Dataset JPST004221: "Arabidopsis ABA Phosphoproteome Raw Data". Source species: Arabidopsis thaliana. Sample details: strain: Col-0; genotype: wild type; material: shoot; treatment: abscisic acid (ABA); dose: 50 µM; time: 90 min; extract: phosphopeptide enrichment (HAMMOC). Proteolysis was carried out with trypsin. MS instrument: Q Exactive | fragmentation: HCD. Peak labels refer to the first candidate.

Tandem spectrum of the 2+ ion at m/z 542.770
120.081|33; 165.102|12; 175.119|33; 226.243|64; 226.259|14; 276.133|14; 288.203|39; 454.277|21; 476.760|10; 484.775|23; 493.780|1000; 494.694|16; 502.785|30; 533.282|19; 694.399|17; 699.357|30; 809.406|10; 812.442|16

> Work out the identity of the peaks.
y1 175.119
y2 288.203
y6 809.406
b2 276.133
b4 533.282
y4-H3PO4 454.277
b6-H3PO4 699.357
b7-H3PO4 812.442
parent-H3PO4++ 493.780
Imm-F 120.081

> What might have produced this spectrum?
* FQTRPS(ph)IR [98%]

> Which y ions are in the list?
y1, y2 and y6.